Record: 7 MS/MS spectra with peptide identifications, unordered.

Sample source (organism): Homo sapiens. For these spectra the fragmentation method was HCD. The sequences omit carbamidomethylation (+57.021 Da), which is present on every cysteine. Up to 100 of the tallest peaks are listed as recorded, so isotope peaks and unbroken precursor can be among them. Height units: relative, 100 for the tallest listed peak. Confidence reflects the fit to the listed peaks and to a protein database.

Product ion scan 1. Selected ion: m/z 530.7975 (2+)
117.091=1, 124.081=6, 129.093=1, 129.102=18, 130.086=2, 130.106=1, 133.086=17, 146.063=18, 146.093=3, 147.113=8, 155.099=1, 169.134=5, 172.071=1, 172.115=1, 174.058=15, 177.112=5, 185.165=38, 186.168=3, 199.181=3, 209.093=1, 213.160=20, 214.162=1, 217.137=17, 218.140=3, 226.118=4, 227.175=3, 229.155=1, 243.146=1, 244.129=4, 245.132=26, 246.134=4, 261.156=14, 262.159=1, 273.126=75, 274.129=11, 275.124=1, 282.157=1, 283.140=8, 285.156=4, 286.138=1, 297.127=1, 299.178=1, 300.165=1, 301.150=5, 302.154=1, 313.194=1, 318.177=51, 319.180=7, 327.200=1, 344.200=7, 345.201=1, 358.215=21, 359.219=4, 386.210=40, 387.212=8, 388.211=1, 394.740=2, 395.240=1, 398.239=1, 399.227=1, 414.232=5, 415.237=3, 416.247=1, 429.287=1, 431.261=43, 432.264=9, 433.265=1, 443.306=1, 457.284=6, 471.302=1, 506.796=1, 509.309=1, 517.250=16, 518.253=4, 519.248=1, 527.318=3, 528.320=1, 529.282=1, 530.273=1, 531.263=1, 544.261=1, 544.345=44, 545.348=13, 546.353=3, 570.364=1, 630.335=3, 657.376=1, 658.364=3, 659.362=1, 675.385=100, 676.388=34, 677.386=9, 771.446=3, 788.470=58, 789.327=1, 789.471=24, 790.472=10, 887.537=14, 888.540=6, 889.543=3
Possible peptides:
  (+42.01)-MVIMLIGNK: 99%
Modifications: acetylation on the N-terminus
Precursor neutral mass: 1059.580 Da
Stretches of unproven order: none
Peak identities: 675.385 -> y6 | 273.126 -> b2 | 788.470 -> y7 | 318.177 -> y3 | 544.345 -> y5 | 431.261 -> y4 | 386.210 -> b3 | 185.165 -> int VI-CO | 676.388 -> y6 iso1 | 245.132 -> a2 | 789.471 -> y7 iso1 | 358.215 -> a3 | 213.160 -> int VI | 146.063 -> a1 | 129.102 -> y1-H2O | 517.250 -> b4 | 174.058 -> b1 | 261.156 -> y2 | 887.537 -> y8 | 545.348 -> y5 iso1 | 274.129 -> b2 iso1 | 790.472 -> y7 iso2 | 432.264 -> y4 iso1 | 677.386 -> y6 iso2 | 147.113 -> y1 | 387.212 -> b3 iso1 | 344.200 -> int VIM | 319.180 -> y3 iso1 | 457.284 -> int VIML | 888.540 -> y8 iso1 | 301.150 -> y3-NH3 | 414.232 -> y4-NH3 | 244.129 -> y2-NH3 | 518.253 -> b4 iso1 | 359.219 -> a3 iso1 | 285.156 -> int IGN | 246.134 -> a2 iso1 | 186.168 -> int VI-CO iso1 | 415.237 -> int MLIG | 658.364 -> y6-NH3 | 771.446 -> y7-NH3 | 227.175 -> int LI | 199.181 -> int LI-CO | 546.353 -> y5 iso2 | 527.318 -> y5-NH3 | 630.335 -> b5 | 889.543 -> y8 iso2 | 130.086 -> y1-NH3 | 394.740 -> y7++ | 302.154 -> y3-NH3 iso1 | 659.362 -> y6-NH3 iso1 | 471.302 -> int IMLI | 345.201 -> int VIM iso1 | 395.240 -> y7++ iso1 | 243.146 -> y2-H2O | 398.239 -> int LIGN | 262.159 -> y2 iso1 | 214.162 -> int VI iso1 | 300.165 -> y3-H2O | 130.106 -> y1-H2O iso1 | 433.265 -> y4 iso2 | 528.320 -> y5-NH3 iso1 | 172.071 -> int GN

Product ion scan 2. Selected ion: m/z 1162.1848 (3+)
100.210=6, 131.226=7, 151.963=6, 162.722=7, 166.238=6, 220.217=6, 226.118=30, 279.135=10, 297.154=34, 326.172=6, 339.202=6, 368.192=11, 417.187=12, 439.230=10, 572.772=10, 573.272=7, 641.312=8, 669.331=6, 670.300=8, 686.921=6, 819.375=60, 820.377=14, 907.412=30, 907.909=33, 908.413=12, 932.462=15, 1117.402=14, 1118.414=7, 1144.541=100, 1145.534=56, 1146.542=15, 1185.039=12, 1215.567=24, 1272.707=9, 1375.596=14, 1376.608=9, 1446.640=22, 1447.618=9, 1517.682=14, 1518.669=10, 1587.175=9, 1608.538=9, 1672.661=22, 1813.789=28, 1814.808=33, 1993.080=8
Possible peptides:
  GDQDAGACEVNPLACLPQAAACAPDLPAFSHGGF: 90%
Modifications: only the fixed ones
From protein: Amine oxidase [copper-containing] 3 (AOC3, Q16853)
Species: Homo sapiens
Precursor neutral mass: 3483.533 Da
Stretches of unproven order: G1-N11, P12-L16, P17-A19, P24-D25, P27-S30, H31-F34
Peak identities: 1144.541 -> y11 | 819.375 -> y8 | 297.154 -> int PQA | 907.909 -> y18++ iso1 | 1814.808 -> y18 iso1 | 907.412 -> y18++ | 226.118 -> int PQ | 1813.789 -> y18 | 1215.567 -> y12 | 1446.640 -> y14 | 932.462 -> y9 | 1517.682 -> y15 | 820.377 -> y8 iso1 | 1375.596 -> y13 | 1117.402 -> b11 | 417.187 -> y4 | 908.413 -> y18++ iso2 | 368.192 -> int PQAA | 572.772 -> y11++ | 439.230 -> int PQAAA | 1376.608 -> y13 iso1 | 1118.414 -> b11 iso1 | 573.272 -> y11++ iso1 | 339.202 -> int LPQ | 326.172 -> int PDL

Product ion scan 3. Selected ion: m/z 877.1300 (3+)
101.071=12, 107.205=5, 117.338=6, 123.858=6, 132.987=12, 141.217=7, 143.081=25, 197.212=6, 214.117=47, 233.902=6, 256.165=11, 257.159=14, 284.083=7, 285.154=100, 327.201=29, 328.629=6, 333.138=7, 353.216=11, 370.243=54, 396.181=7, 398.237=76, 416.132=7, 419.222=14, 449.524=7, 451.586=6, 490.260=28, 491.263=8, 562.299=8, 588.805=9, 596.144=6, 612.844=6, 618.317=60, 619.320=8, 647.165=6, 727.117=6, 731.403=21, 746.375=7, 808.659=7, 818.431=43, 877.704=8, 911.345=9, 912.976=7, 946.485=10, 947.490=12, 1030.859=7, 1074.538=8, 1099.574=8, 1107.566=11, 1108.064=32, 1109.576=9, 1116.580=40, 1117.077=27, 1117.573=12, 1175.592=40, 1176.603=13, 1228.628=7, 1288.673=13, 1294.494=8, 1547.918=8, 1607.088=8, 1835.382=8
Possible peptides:
  AAAALPTLYNQNLLTQQSIGAAGSQK: 99%
Modifications: none
From protein: CUGBP Elav-like family member 1 (CELF1, Q92879)
Species: Homo sapiens
Precursor neutral mass: 2628.368 Da
Stretches of unproven order: P6-N12, G20-A21, G23-K26
Peak identities: 285.154 -> b4 | 398.237 -> b5 | 618.317 -> y7 | 370.243 -> a5 | 214.117 -> b3 | 818.431 -> y9 | 1175.592 -> y12 | 1116.580 -> y21++ | 1108.064 -> y21-NH3++ | 327.201 -> int AAAL | 490.260 -> y5 | 1117.077 -> y21++ iso1 | 143.081 -> b2 | 731.403 -> y8 | 419.222 -> y4 | 257.159 -> y2-H2O | 1176.603 -> y12 iso1 | 1288.673 -> y13 | 1117.573 -> y21++ iso2 | 101.071 -> imm(Q) | 1107.566 -> y21-H2O++ | 353.216 -> int AALP | 256.165 -> int AAL | 946.485 -> y10 | 619.320 -> y7 iso1 | 491.263 -> y5 iso1 | 1074.538 -> y11 | 1228.628 -> b12

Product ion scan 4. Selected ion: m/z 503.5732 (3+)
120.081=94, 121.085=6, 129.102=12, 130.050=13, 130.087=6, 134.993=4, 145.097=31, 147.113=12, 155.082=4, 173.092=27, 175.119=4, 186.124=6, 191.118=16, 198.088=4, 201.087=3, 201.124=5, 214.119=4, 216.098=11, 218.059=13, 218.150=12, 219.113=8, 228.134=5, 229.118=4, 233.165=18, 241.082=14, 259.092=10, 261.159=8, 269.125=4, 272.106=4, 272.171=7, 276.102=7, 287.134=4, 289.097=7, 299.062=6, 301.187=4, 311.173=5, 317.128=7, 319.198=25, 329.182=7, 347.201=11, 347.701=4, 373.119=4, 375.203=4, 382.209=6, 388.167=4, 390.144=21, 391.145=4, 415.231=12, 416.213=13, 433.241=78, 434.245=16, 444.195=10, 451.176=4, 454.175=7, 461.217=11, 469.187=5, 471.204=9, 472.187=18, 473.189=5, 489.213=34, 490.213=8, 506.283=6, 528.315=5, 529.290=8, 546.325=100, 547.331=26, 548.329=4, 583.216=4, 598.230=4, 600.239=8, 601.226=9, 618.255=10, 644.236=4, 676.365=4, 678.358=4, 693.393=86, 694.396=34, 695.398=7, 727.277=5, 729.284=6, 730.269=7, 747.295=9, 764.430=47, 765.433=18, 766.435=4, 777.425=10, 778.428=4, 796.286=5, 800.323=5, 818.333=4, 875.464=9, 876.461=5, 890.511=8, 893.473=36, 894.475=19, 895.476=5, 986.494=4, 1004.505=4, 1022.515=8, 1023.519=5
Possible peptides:
  (+42.01)-ACNVEEAFINTAK: 99%
Modifications: acetylation on the N-terminus
From protein: Ras-related protein Rab-2B (RAB2B, Q8WUD1)
Species: Homo sapiens
Precursor neutral mass: 1507.698 Da
Stretches of unproven order: A1-V4
Peak identities: 546.325 -> y5 | 120.081 -> imm(F) | 693.393 -> y6 | 433.241 -> y4 | 764.430 -> y7 | 893.473 -> y8 | 694.396 -> y6 iso1 | 145.097 -> int TA-CO | 173.092 -> int TA | 547.331 -> y5 iso1 | 319.198 -> y3 | 894.475 -> y8 iso1 | 233.165 -> int FI-CO | 765.433 -> y7 iso1 | 191.118 -> int AF-CO | 434.245 -> y4 iso1 | 241.082 -> int EE-H2O | 416.213 -> y4-NH3 | 415.231 -> y4-H2O | 218.150 -> y2 | 147.113 -> y1 | 129.102 -> y1-H2O | 216.098 -> int NT | 347.201 -> y6++ | 259.092 -> int EE | 875.464 -> y8-H2O | 1022.515 -> y9 | 261.159 -> int FI | 219.113 -> int AF | 695.398 -> y6 iso2 | 329.182 -> int INT | 121.085 -> imm(F) iso1 | 130.087 -> y1-NH3 | 186.124 -> int NV-CO | 311.173 -> int INT-H2O | 228.134 -> int IN | 528.315 -> y5-H2O | 895.476 -> y8 iso2 | 1023.519 -> y9 iso1 | 727.277 -> b6-H2O | 469.187 -> b4-H2O | 201.124 -> y2-NH3 | 876.461 -> y8-H2O iso1 | 229.118 -> int VE | 214.119 -> int NV | 155.082 -> int TA-H2O | 676.365 -> y6-NH3 | 375.203 -> int FIN | 548.329 -> y5 iso2 | 1004.505 -> y9-H2O | 347.701 -> y6++ iso1 | 269.125 -> int NTA-H2O | 287.134 -> int NTA | 766.435 -> y7 iso2 | 598.230 -> b5-H2O | 301.187 -> y3-H2O | 198.088 -> int NT-H2O | 201.087 -> int EA

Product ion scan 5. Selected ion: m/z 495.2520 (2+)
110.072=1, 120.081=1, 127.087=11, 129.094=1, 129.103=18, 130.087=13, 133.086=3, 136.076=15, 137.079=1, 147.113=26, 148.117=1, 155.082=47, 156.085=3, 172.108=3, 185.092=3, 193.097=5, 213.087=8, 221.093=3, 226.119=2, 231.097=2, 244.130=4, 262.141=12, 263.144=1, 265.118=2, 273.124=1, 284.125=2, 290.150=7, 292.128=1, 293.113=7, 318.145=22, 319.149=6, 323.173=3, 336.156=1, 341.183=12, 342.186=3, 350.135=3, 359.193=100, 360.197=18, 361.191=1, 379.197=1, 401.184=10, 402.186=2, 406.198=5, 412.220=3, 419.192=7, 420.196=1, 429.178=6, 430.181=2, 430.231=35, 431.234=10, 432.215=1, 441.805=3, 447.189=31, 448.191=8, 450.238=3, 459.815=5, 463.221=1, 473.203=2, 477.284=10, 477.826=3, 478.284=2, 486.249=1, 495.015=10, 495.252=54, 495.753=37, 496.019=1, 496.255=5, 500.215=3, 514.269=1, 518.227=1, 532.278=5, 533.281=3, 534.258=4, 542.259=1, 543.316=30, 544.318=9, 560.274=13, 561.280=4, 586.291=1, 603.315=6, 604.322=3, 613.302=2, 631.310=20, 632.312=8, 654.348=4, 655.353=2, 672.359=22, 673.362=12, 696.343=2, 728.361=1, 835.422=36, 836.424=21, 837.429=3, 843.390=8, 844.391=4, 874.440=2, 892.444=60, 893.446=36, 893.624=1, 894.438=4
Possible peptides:
  PGYELAPDK: 99%
Modifications: none
From protein: Bone morphogenetic protein 1 (BMP1, P13497)
Species: Homo sapiens
Precursor neutral mass: 988.489 Da
Stretches of unproven order: none
Peak identities: 359.193 -> y3 | 892.444 -> y8 | 495.252 -> precursor++ | 155.082 -> b2 | 495.753 -> precursor++ iso1 | 835.422 -> y7 | 893.446 -> y8 iso1 | 430.231 -> y4 | 447.189 -> b4 | 543.316 -> y5 | 147.113 -> y1 | 318.145 -> b3 | 672.359 -> y6 | 836.424 -> y7 iso1 | 631.310 -> b6 | 360.197 -> y3 iso1 | 129.103 -> y1-H2O | 136.076 -> imm(Y) | 130.087 -> y1-NH3 | 560.274 -> b5 | 341.183 -> y3-H2O | 262.141 -> y2 | 673.362 -> y6 iso1 | 127.087 -> a2 | 431.234 -> y4 iso1 | 544.318 -> y5 iso1 | 448.191 -> b4 iso1 | 213.087 -> int PD | 632.312 -> b6 iso1 | 843.390 -> b8 | 293.113 -> int YE | 419.192 -> a4 | 290.150 -> a3 | 603.315 -> a6 | 429.178 -> b4-H2O | 319.149 -> b3 iso1 | 496.255 -> precursor++ iso2 | 193.097 -> int GY-CO | 532.278 -> a5 | 406.198 -> int YEL | 654.348 -> y6-H2O | 844.391 -> b8 iso1 | 561.280 -> b5 iso1 | 244.130 -> y2-H2O | 412.220 -> y4-H2O | 604.322 -> a6 iso1 | 350.135 -> int GYE | 533.281 -> a5 iso1 | 221.093 -> int GY | 837.429 -> y7 iso2 | 342.186 -> y3-H2O iso1 | 156.085 -> b2 iso1 | 185.092 -> int PD-CO | 655.353 -> y6-H2O iso1 | 613.302 -> b6-H2O | 265.118 -> int YE-CO | 284.125 -> int APD | 874.440 -> y8-H2O | 430.181 -> b4-H2O iso1 | 728.361 -> b7 | 420.196 -> a4 iso1 | 463.221 -> int GYEL | 148.117 -> y1 iso1 | 486.249 -> precursor-H2O++ | 263.144 -> y2 iso1 | 542.259 -> b5-H2O | 137.079 -> imm(Y) iso1

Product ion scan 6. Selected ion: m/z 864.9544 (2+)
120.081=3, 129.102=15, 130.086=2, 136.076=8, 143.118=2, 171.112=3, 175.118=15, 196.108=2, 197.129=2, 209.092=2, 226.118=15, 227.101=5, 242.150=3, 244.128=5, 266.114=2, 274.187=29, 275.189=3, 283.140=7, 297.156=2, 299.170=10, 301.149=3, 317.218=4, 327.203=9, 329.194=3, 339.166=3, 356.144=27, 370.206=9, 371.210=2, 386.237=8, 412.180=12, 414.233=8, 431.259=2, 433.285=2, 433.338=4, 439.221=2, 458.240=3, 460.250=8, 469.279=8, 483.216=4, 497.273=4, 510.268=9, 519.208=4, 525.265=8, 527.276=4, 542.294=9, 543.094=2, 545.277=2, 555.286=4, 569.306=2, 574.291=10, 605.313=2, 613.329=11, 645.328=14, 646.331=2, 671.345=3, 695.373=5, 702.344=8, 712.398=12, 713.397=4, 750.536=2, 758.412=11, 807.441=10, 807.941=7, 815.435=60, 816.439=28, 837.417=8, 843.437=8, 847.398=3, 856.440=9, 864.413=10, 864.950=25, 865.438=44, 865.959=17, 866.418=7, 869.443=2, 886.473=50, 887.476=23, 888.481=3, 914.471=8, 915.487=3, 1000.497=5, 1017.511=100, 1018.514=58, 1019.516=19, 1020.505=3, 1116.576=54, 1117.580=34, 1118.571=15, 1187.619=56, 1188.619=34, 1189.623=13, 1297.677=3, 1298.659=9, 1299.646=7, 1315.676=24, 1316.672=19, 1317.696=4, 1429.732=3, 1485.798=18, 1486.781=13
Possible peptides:
  SRGLQAVMAGLANGEVR: 90%
Modifications: none
From protein: BBSome complex member BBS1 (BBS1, Q8NFJ9)
Species: Homo sapiens
Precursor neutral mass: 1727.894 Da
Stretches of unproven order: S1-L4, G14-E15
Peak identities: 1017.511 -> y10 | 815.435 -> y8 | 1018.514 -> y10 iso1 | 1187.619 -> y12 | 1116.576 -> y11 | 886.473 -> y9 | 1188.619 -> y12 iso1 | 1117.580 -> y11 iso1 | 274.187 -> y2 | 816.439 -> y8 iso1 | 1315.676 -> y13 | 887.476 -> y9 iso1 | 1316.672 -> y13 iso1 | 1019.516 -> y10 iso2 | 175.118 -> y1 | 645.328 -> y6 | 1189.623 -> y12 iso2 | 712.398 -> b7 | 758.412 -> y7 | 299.170 -> int GLQ | 574.291 -> y5 | 856.440 -> precursor-NH3++ | 370.206 -> int GLQA | 1298.659 -> y13-NH3 | 460.250 -> y4 | 843.437 -> b8 | 695.373 -> b7-NH3 | 1000.497 -> y10-NH3 | 713.397 -> b7 iso1 | 275.189 -> y2 iso1 | 888.481 -> y9 iso2 | 1297.677 -> y13-H2O | 171.112 -> int GL | 242.150 -> int LQ | 869.443 -> y9-NH3 | 646.331 -> y6 iso1 | 143.118 -> int GL-CO | 371.210 -> int GLQA iso1 | 569.306 -> b12-H2O++

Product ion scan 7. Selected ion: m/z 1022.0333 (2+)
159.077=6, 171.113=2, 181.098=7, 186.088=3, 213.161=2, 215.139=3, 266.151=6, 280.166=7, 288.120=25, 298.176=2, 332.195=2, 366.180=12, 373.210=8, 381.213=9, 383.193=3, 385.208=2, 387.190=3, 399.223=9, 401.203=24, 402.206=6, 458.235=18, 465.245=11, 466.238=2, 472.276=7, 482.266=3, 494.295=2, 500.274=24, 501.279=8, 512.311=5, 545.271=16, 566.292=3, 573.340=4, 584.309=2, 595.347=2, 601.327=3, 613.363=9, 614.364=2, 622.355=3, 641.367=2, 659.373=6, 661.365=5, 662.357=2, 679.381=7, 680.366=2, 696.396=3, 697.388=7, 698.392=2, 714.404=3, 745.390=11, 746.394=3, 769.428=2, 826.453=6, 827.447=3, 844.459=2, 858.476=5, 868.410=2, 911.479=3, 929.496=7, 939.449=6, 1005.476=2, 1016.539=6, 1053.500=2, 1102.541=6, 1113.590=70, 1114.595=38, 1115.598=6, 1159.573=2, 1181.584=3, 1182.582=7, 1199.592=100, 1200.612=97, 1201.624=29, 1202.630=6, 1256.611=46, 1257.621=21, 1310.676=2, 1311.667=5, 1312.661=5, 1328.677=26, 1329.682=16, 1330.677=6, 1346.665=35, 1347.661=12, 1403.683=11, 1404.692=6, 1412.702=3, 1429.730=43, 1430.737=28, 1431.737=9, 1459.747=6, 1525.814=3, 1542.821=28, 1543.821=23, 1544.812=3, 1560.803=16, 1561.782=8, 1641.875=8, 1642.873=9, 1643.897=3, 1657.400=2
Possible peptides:
  TGEIVLTQSPGTLSLSPGER selected as M+1: 90%
Modifications: none
From protein: Immunoglobulin kappa variable 3-20 (IGKV3-20, P01619)
Species: Homo sapiens
Precursor neutral mass: 2042.052 Da (M+1 peak)
Stretches of unproven order: T1-G2, G11-T12, S14-L15, P17-R20
Peak identities: 1200.612 -> y12 | 1113.590 -> y11 | 1429.730 -> y14 | 1114.595 -> y11 iso1 | 1201.624 -> y12 iso1 | 1542.821 -> y15 | 1430.737 -> y14 iso1 | 1328.677 -> y13 | 288.120 -> b3 | 500.274 -> b5 | 401.203 -> b4 | 1543.821 -> y15 iso1 | 458.235 -> y4 | 545.271 -> y5 | 1329.682 -> y13 iso1 | 745.390 -> y7 | 613.363 -> b6 | 1642.873 -> y16 iso1 | 399.223 -> int GEIV | 1431.737 -> y14 iso2 | 373.210 -> a4 | 1641.875 -> y16 | 501.279 -> b5 iso1 | 929.496 -> b9 | 280.166 -> int LSP-H2O | 472.276 -> a5 | 1115.598 -> y11 iso2 | 1330.677 -> y13 iso2 | 159.077 -> b2 | 402.206 -> b4 iso1 | 1202.630 -> y12 iso2 | 1016.539 -> y10 | 1311.667 -> y13-NH3 | 1312.661 -> y13-NH3 iso1 | 858.476 -> y8 | 1525.814 -> y15-NH3 | 482.266 -> b5-H2O | 714.404 -> b7 | 1544.812 -> y15 iso2 | 383.193 -> b4-H2O | 696.396 -> b7-H2O | 1412.702 -> y14-NH3 | 746.394 -> y7 iso1 | 215.139 -> int LT | 911.479 -> b9-H2O | 595.347 -> b6-H2O | 614.364 -> b6 iso1 | 1310.676 -> y13-H2O | 213.161 -> int IV | 298.176 -> int LSP | 385.208 -> int SLSP